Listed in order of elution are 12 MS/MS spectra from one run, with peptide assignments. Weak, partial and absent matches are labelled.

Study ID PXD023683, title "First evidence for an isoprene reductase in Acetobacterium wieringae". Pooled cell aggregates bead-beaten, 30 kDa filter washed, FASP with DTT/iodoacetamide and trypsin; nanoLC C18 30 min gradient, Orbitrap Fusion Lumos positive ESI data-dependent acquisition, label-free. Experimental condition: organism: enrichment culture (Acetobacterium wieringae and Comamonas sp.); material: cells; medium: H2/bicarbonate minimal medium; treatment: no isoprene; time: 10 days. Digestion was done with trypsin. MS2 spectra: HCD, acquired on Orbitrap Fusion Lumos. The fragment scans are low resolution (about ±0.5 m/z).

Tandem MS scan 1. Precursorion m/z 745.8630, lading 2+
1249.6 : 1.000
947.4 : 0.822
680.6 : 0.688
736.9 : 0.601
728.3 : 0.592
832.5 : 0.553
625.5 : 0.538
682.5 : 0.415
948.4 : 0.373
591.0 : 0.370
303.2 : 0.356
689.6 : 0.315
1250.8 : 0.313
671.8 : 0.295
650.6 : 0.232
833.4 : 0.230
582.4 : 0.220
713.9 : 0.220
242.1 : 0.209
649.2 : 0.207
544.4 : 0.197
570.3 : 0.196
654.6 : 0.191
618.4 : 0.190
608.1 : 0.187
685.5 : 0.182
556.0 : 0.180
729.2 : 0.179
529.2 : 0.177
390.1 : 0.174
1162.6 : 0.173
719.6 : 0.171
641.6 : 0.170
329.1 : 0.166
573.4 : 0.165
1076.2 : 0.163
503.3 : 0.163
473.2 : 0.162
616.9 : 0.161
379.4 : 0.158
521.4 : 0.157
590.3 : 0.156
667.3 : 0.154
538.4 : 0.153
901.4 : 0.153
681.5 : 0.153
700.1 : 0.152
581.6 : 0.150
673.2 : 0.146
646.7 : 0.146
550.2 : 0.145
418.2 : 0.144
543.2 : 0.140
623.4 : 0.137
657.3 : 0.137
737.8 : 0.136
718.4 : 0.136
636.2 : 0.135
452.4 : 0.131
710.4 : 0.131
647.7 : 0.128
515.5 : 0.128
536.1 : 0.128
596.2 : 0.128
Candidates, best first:
* IQSSKN(deam)NQSAEQR	0.70
* IQSSKNN(deam)QSAEQR	0.20
* IQSSKNNQ(deam)SAEQR	0.05
Positional isomers that this scan does not fully resolve.
Marked peaks under the best match:
242.1 b2
303.2 y2
329.1 b3
503.3 y4
538.4 y9++
544.4 b5
590.3 y5
625.5 y11++
689.6 y12++
718.4 y6
736.9 p-H2O++
832.5 y7
833.4 y7 isotope
901.4 b8
947.4 y8
948.4 y8 isotope
1162.6 y10
1249.6 y11
1250.8 y11 isotope

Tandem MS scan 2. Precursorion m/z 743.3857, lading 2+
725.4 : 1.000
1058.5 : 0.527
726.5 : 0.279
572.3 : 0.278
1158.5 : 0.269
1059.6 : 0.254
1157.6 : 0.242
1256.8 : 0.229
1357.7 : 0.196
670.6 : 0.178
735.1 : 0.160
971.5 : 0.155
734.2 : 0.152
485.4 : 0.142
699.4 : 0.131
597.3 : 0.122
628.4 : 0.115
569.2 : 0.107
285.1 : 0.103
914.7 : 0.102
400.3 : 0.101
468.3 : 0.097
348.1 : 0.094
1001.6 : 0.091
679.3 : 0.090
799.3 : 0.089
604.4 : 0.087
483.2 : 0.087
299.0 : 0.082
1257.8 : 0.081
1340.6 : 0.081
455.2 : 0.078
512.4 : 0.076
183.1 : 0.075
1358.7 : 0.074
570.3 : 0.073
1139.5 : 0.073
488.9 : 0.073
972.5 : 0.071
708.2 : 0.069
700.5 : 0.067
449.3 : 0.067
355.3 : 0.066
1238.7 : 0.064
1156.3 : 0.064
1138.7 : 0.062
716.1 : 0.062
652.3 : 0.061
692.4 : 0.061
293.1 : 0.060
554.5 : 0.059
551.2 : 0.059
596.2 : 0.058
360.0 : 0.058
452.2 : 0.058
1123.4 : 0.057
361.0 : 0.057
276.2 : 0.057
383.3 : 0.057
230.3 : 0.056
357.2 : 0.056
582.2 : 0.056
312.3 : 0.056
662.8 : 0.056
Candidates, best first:
* KTVVSGN(deam)QVSHSNK	0.95
Formula: C61H104N20O23; Calculated mass: 1484.7583 Da; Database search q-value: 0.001
Marked peaks:
230.3 b2
312.3 b3-NH3
348.1 y3
400.3 a4 or y7++
468.3 y4-NH3
485.4 y4
572.3 y5 or b6
679.3 y13++
734.2 p-H2O++
799.3 y7
914.7 b9 or y8
971.5 y9
972.5 y9 isotope
1001.6 b10
1058.5 y10
1059.6 y10 isotope
1138.7 b11
1139.5 y11-H2O
1157.6 y11
1238.7 y12-H2O
1256.8 y12
1257.8 y12 isotope
1340.6 y13-NH3
1357.7 y13
1358.7 y13 isotope

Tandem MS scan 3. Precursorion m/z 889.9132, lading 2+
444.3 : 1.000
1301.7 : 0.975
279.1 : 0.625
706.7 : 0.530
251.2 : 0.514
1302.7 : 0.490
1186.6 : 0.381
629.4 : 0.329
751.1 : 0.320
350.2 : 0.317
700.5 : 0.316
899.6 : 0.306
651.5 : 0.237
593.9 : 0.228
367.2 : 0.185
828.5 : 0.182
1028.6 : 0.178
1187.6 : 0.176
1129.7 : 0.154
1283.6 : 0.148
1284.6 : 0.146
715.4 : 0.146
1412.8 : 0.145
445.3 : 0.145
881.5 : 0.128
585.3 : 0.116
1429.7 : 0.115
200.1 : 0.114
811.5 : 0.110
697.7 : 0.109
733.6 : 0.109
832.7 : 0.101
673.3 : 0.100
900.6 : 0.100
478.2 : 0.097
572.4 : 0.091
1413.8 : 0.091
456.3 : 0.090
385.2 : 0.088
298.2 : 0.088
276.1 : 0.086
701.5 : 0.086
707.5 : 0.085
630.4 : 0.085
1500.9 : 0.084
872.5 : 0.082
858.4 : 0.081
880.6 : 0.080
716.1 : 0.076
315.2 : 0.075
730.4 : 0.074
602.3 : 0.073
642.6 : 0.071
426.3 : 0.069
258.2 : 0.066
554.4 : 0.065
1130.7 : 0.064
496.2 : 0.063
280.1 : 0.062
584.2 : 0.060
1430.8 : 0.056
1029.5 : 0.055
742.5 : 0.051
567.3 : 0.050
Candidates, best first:
* DYAQN(deam)GTEAQAGKPAEK	0.98
Formula: C74H115N21O30; Calculated mass: 1777.8119 Da; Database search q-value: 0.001
Marked peaks:
251.2 a2
258.2 y2-H2O
276.1 y2
279.1 b2
350.2 b3
426.3 y4-H2O
444.3 y4
445.3 y4 isotope
478.2 b4
554.4 y5-H2O
572.4 y5
593.9 y12++
629.4 y6
630.4 y6 isotope
642.6 y13-H2O++
651.5 y13++
700.5 y7
701.5 y7 isotope
715.4 y14++
751.1 y15++
811.5 y8-NH3
828.5 y8
832.7 y16++
899.6 y9
900.6 y9 isotope
1028.6 y10
1029.5 y10 isotope
1129.7 y11
1130.7 y11 isotope
1186.6 y12
1187.6 y12 isotope
1283.6 y13-H2O
1301.7 y13
1302.7 y13 isotope
1412.8 y14-NH3
1413.8 y14-NH3 isotope
1429.7 y14
1430.8 y14 isotope
1500.9 y15

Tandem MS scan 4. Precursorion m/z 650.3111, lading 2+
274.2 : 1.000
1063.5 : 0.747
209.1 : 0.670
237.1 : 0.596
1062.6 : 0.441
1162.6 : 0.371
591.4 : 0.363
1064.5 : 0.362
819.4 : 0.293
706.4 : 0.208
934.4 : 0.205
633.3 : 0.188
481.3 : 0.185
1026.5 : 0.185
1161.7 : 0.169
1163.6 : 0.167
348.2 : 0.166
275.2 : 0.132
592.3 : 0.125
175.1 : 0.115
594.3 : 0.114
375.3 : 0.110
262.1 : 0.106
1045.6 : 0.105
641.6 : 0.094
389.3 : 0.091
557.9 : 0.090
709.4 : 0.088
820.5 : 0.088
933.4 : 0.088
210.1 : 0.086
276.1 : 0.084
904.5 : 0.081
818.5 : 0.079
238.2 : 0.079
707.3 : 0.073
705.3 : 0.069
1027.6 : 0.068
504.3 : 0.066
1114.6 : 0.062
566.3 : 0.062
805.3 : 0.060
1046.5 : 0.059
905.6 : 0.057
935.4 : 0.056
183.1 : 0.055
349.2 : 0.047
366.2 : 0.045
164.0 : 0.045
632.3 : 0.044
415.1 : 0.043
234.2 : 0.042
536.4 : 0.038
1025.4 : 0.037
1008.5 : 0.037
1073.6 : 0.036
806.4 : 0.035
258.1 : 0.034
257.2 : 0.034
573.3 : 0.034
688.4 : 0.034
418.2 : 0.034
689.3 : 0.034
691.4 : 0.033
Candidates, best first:
* HVEDLN(deam)TTDVR	0.99
Formula: C53H86N16O22; Calculated mass: 1298.6103 Da; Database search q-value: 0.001
Marked peaks:
175.1 y1
209.1 a2
237.1 b2
257.2 y2-NH3
274.2 y2
348.2 b3-H2O
366.2 b3
389.3 y3
481.3 b4
566.3 a5
573.3 y5-H2O
591.4 y5
592.3 y5 isotope
594.3 b5
641.6 p-H2O++
688.4 y6-H2O
691.4 b6-H2O
706.4 y6
707.3 y6 isotope
709.4 b6
819.4 y7
820.5 y7 isotope
934.4 y8
935.4 y8 isotope
1008.5 b9-H2O
1026.5 b9
1027.6 b9 isotope
1045.6 y9-H2O
1063.5 y9
1064.5 y9 isotope
1162.6 y10
1163.6 y10 isotope

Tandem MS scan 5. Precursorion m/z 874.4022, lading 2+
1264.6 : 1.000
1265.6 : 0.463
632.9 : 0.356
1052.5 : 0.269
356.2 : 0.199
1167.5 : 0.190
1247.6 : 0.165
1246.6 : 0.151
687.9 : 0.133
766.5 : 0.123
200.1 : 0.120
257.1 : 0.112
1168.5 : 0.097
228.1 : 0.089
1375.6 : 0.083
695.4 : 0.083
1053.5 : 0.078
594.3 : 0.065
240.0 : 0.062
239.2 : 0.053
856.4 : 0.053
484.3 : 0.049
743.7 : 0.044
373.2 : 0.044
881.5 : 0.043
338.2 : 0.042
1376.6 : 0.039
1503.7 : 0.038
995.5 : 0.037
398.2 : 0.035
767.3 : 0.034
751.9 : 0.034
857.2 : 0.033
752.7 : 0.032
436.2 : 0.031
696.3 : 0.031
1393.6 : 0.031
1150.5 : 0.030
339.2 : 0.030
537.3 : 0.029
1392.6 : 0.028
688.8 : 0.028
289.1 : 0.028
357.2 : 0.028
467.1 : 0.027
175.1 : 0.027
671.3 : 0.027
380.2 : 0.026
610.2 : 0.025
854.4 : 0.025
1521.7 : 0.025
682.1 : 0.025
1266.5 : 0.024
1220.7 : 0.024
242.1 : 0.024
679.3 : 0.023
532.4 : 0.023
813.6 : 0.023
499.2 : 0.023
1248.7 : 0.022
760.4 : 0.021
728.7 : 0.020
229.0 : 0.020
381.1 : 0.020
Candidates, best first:
* NLQQPN(deam)GNDATGTFNR	0.99
Formula: C71H110N24O28; Calculated mass: 1746.7921 Da
Marked peaks:
175.1 y1
200.1 a2
228.1 b2
289.1 y2
338.2 b3-H2O
356.2 b3
357.2 b3 isotope
436.2 y3
467.1 b4-NH3
484.3 b4
537.3 y4
594.3 y5
632.9 y12++
679.3 b6-NH3
687.9 y13-H2O++
695.4 y6
766.5 y7
767.3 y7 isotope
881.5 y8
995.5 y9
1052.5 y10
1053.5 b10
1150.5 y11-NH3
1167.5 y11
1168.5 y11 isotope
1246.6 y12-H2O
1247.6 y12-NH3
1248.7 y12-NH3 isotope
1264.6 y12
1265.6 y12 isotope
1375.6 y13-NH3
1376.6 y13-NH3 isotope
1392.6 y13
1503.7 y14-NH3

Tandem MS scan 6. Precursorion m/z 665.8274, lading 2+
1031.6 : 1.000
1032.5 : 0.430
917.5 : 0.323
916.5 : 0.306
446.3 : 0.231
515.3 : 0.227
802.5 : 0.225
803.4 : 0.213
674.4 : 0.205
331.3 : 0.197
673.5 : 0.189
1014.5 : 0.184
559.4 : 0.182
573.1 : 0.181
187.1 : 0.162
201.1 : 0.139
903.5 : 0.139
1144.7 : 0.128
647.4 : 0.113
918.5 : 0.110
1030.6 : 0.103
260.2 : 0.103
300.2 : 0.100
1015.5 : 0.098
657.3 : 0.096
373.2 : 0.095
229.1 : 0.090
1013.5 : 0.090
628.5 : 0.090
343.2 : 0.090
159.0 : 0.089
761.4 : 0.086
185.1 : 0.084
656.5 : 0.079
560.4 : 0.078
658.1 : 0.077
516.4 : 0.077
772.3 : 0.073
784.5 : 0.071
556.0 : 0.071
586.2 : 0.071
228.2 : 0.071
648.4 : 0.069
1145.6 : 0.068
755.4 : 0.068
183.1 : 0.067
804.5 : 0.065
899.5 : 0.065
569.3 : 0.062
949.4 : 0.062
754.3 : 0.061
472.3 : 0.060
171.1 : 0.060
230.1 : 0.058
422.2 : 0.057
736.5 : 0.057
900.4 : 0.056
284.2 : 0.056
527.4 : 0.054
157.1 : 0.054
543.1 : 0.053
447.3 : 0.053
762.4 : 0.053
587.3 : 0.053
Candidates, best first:
* ADLNNEN(deam)LDALK	0.40
* ADLNN(deam)ENLDALK	0.30
* ADLN(deam)NENLDALK	0.25
Positional isomers that this scan does not fully resolve.
Marked peaks under the best match:
159.0 a2
187.1 b2
260.2 y2
300.2 b3
331.3 y3
446.3 y4
447.3 y4 isotope
559.4 y5
560.4 y5 isotope
573.1 y10++
656.5 y6-H2O
674.4 y6
754.3 b7-H2O
755.4 b7-NH3
772.3 b7
803.4 y7
804.5 y7 isotope
899.5 y8-H2O
917.5 y8
918.5 y8 isotope
1013.5 y9-H2O
1014.5 y9-NH3
1015.5 y9-NH3 isotope
1031.6 y9
1032.5 y9 isotope
1144.7 y10
1145.6 y10 isotope

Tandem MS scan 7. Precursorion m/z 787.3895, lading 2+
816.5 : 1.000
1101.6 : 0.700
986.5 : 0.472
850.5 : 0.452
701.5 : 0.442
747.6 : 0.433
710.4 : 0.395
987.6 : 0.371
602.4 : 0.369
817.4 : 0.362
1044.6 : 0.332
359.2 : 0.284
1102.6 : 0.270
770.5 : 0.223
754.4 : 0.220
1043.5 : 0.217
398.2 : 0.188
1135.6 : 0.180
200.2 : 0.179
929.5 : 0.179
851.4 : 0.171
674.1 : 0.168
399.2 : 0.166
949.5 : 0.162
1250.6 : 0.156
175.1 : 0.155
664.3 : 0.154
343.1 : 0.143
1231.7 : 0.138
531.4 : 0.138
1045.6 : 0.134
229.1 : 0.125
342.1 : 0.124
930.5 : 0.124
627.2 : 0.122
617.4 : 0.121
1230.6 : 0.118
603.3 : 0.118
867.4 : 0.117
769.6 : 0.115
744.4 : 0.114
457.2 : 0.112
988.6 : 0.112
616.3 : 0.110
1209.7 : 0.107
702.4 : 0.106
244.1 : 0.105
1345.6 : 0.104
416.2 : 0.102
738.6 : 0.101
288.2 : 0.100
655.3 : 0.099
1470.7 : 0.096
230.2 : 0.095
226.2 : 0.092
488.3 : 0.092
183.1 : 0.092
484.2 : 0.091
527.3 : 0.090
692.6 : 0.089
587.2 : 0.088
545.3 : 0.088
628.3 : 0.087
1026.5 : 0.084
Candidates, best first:
* LDNEDGIDVANEIR as its M+1 isotope	0.90
Formula: C64H105N19O27; Calculated mass: 1571.7427 Da; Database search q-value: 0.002
Marked peaks:
175.1 y1
229.1 b2
288.2 y2
343.1 b3
531.4 y4
587.2 b5
602.4 y5
603.3 y5 isotope
701.5 y6
702.4 y6 isotope
816.5 y7
817.4 y7 isotope
929.5 y8
930.5 y8 isotope
986.5 y9
987.6 y9 isotope
1101.6 y10
1102.6 y10 isotope
1230.6 y11

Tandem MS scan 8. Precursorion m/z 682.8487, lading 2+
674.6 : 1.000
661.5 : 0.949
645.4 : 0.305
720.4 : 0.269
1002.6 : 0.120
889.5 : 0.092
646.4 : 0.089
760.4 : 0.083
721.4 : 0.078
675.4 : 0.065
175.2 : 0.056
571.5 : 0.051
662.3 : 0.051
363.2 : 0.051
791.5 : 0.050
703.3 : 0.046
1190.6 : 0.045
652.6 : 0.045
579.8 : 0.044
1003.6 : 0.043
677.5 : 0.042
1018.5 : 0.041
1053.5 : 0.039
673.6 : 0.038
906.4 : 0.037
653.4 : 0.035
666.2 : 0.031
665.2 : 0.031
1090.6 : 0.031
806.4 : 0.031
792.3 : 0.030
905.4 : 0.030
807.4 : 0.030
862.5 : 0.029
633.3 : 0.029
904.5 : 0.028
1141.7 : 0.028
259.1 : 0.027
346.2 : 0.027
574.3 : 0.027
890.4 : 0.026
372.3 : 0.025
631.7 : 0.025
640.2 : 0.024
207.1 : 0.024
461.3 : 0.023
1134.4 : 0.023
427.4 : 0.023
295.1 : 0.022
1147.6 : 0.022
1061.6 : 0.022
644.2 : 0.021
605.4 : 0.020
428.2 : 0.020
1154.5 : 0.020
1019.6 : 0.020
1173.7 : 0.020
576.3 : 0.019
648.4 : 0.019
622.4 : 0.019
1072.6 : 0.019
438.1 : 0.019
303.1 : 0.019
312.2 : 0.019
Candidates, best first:
* (carb)-YRIEDALNATR	0.85
Formula: C57H93N19O20; Calculated mass: 1363.6844 Da; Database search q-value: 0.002
Marked peaks:
175.2 y1
207.1 b1
259.1 y2-NH3
346.2 b2-NH3
363.2 b2
461.3 y4
574.3 y5
605.4 b4
645.4 y6
646.4 y6 isotope
703.3 b5-NH3
720.4 b5
721.4 b5 isotope
760.4 y7
791.5 b6
792.3 b6 isotope
889.5 y8
890.4 y8 isotope
904.5 b7
1002.6 y9
1003.6 y9 isotope
1018.5 b8
1019.6 b8 isotope
1061.6 a9
1072.6 b9-NH3
1141.7 y10-NH3
1190.6 b10

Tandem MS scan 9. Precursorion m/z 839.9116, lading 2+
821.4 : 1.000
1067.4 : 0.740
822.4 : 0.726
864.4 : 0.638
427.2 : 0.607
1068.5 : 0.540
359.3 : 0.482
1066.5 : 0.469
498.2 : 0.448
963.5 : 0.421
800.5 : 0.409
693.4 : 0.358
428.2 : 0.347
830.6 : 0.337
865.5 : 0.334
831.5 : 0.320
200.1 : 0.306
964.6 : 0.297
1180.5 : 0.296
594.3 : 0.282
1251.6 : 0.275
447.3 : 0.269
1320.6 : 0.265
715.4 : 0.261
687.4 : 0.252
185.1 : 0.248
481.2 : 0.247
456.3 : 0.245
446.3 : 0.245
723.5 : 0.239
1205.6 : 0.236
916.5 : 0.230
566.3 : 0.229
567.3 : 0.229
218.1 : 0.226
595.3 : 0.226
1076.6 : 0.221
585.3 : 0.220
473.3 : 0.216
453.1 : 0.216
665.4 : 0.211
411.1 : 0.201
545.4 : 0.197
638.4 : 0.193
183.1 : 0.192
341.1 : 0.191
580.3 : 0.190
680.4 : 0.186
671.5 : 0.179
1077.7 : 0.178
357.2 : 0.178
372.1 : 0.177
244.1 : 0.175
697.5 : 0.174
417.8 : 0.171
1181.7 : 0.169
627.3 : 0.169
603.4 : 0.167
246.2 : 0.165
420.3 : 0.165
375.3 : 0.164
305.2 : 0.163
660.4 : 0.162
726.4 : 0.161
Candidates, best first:
* DDKN(deam)EIVGFDVDLAK	0.95
Formula: C73H115N17O28; Calculated mass: 1677.8097 Da; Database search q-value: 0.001
Marked peaks:
200.1 y2-H2O
218.1 y2
341.1 b3-H2O
359.3 b3
446.3 y4
456.3 b4-H2O
545.4 y5
585.3 b5-H2O
603.4 b5 or y11++
660.4 y6
830.6 p-H2O++
864.4 y8
865.5 y8 isotope
963.5 y9
964.6 y9 isotope
1076.6 y10
1077.7 y10 isotope
1205.6 y11
1320.6 y12

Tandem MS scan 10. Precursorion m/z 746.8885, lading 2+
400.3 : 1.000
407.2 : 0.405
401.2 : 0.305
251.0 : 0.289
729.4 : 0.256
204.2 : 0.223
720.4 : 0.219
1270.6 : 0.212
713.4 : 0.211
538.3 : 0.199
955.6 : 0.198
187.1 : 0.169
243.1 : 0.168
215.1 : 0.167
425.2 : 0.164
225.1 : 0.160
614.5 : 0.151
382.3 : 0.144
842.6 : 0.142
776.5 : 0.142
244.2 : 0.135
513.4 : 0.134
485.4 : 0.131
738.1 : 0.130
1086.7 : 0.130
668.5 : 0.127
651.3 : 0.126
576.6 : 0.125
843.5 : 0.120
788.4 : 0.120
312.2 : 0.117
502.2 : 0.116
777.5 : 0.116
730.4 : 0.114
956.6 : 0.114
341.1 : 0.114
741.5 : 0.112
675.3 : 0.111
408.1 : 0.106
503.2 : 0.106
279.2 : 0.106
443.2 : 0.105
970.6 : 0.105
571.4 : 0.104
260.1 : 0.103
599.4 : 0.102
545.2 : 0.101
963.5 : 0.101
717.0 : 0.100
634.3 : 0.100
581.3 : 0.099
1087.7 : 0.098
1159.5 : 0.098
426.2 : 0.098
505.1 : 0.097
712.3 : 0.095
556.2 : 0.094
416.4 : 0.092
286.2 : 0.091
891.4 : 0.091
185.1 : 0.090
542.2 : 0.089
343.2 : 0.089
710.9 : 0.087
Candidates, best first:
* N(deam)YQMLEVTIPVGK	0.95
Formula: C67H109N15O21S; Calculated mass: 1491.7643 Da; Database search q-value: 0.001
Marked peaks:
204.2 y2
279.2 b2
286.2 y3-NH3
382.3 y4-H2O
400.3 y4
401.2 y4 isotope
407.2 b3
408.1 b3 isotope
513.4 y5
538.3 b4
614.5 y6
634.3 b5-NH3
651.3 b5
713.4 y7
738.1 p-H2O++
842.6 y8
955.6 y9
956.6 y9 isotope
963.5 b8-NH3
1086.7 y10
1087.7 y10 isotope

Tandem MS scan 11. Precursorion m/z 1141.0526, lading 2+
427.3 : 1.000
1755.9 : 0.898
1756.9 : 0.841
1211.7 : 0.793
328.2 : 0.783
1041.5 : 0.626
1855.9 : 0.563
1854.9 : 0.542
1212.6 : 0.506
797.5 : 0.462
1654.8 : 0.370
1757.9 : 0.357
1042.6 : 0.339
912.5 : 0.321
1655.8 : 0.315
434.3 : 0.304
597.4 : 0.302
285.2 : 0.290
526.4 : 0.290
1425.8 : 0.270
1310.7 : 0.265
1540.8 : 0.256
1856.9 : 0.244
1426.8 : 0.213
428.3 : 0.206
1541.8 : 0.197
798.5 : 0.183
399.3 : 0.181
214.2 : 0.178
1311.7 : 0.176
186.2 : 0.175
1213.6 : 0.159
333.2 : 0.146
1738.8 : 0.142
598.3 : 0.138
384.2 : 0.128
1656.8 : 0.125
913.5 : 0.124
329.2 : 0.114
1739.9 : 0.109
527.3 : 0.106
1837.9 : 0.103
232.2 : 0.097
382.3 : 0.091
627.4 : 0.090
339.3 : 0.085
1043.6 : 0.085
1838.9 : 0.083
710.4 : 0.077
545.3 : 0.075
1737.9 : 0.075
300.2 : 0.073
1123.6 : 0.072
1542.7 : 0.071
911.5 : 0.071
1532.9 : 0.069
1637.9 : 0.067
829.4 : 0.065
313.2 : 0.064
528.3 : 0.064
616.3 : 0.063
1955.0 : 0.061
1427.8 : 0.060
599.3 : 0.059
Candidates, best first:
* (carb)-VANVVTNDDVAVEDSLYTTGR	0.85
Formula: C95H153N27O38; Calculated mass: 2280.0870 Da; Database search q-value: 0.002
Marked peaks:
186.2 a2
214.2 b2
232.2 y2
300.2 a3
328.2 b3
333.2 y3
399.3 a4
427.3 b4
428.3 b4 isotope
434.3 y4
526.4 b5
527.3 b5 isotope
597.4 y5
598.3 y5 isotope
627.4 b6
710.4 y6
797.5 y7
798.5 y7 isotope
912.5 y8
913.5 y8 isotope
1041.5 y9
1042.6 y9 isotope
1211.7 y11
1212.6 y11 isotope
1310.7 y12
1311.7 y12 isotope
1425.8 y13
1426.8 y13 isotope
1540.8 y14
1541.8 y14 isotope
1637.9 y15-NH3
1654.8 y15
1655.8 y15 isotope
1737.9 y16-H2O
1738.8 y16-NH3
1739.9 y16-NH3 isotope
1755.9 y16
1756.9 y16 isotope
1837.9 y17-NH3
1838.9 y17-NH3 isotope
1854.9 y17
1855.9 y17 isotope

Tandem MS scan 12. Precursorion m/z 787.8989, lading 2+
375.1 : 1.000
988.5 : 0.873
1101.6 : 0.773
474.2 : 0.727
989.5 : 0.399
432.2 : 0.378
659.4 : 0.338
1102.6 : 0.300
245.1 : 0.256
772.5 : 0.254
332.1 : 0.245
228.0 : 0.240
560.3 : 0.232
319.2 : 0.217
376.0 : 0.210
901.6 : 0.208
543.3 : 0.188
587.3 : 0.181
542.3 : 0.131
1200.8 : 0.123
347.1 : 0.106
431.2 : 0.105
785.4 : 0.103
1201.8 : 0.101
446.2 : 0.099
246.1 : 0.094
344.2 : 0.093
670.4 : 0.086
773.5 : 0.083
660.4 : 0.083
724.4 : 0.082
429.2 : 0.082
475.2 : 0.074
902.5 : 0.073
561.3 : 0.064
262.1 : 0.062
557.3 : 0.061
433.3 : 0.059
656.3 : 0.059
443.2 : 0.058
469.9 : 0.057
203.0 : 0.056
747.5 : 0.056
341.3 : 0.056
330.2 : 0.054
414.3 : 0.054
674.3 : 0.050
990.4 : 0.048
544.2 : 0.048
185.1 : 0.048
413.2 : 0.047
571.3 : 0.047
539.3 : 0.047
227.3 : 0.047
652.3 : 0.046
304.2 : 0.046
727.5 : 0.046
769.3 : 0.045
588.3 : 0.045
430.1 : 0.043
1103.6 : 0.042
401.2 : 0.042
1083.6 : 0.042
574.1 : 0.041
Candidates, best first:
* (carb)-SDEVLSELVQLGDK	0.90
Formula: C66H111N17O27; Calculated mass: 1573.7835 Da; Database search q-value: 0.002
Marked peaks:
228.0 b2-H2O
245.1 y2-NH3
246.1 b2
262.1 y2
319.2 y3
347.1 a3
375.1 b3
376.0 b3 isotope
414.3 y4-H2O
432.2 y4
433.3 y4 isotope
446.2 a4
474.2 b4
475.2 b4 isotope
542.3 y5-H2O or y10-H2O++
543.3 y5-NH3
544.2 y5-NH3 isotope
560.3 y5
561.3 y5 isotope
587.3 b5
588.3 b5 isotope
656.3 b6-H2O
659.4 y6
660.4 y6 isotope
674.3 b6
772.5 y7
773.5 y7 isotope
785.4 b7-H2O
901.6 y8
902.5 y8 isotope
988.5 y9
989.5 y9 isotope
1083.6 y10-H2O
1101.6 y10
1102.6 y10 isotope
1200.8 y11
1201.8 y11 isotope